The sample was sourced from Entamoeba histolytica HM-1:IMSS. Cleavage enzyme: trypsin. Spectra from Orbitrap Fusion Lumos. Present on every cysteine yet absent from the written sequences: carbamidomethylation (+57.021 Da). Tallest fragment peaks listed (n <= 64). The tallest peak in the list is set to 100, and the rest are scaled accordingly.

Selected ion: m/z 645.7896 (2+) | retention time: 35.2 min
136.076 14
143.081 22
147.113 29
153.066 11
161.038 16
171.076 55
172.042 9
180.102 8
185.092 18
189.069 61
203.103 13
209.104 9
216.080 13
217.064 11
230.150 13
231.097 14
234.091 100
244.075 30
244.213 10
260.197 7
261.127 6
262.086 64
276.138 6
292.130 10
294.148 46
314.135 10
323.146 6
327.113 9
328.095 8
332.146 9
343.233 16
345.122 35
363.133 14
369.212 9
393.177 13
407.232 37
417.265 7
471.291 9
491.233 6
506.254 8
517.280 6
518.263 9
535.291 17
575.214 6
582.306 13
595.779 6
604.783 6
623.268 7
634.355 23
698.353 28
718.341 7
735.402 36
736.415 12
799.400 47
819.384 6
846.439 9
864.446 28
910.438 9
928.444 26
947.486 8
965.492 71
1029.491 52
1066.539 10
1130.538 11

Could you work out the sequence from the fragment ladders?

For precursor m/z 645.7896 and charge 2+: neutral mass 1289.565 Da.

Series: y; read from: C-terminus; start: water plus a proton (19.018):
y1 147.113: +128.095 = K
y2 294.148: +147.035 = M(+15.99)
y3 407.232: +113.084 = L/I
y4 535.291: +128.059 = Q
y5 698.353: +163.062 = Y
y6 799.400: +101.047 = T
y7 928.444: +129.044 = E
y8 1029.491: +101.047 = T
y9 1130.538: +101.047 = T
Delta mass, final y ion to intact peptide (MH+): 160.03 = C(+57.02)

Here is the b series, read from the N-terminus and starting from a proton (1.007):
b2 262.086: +261.079 = possibly C(+57.02) + T, or M(+15.99) + N
b3 363.133: +101.047 = T

The peptide matched here is CTTETYQLM(ox)K; its mass is calculated as 1289.563 Da. Telling L from I takes more than these masses.

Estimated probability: 99%
Marked peaks: 147.113 y1+, 294.148 y2+, 407.232 y3+, 535.291 y4+, 698.353 y5+, 799.400 y6+, 928.444 y7+, 1029.491 y8+, 1130.538 y9+, 262.086 b2+, 363.133 b3+, 230.150 y2-CH4SO+, 276.138 y2-H2O+, 343.233 y3-CH4SO+, 471.291 y4-CH4SO+, 517.280 y4-H2O+, 518.263 y4-NH3+, 634.355 y5-CH4SO+, 735.402 y6-CH4SO+, 864.446 y7-CH4SO+, 910.438 y7-H2O+, 965.492 y8-CH4SO+, 1066.539 y9-CH4SO+, 244.075 b2-H2O+, 345.122 b3-H2O+, 575.214 b5-H2O+, 234.091 a2+, 185.092 int(TT-H2O), 203.103 int(TT), 231.097 int(TE), 261.127 int(LM(ox)), 292.130 int(YQ), 314.135 int(TTE-H2O), 332.146 int(TTE), 393.177 int(TYQ), 136.076 immonium Y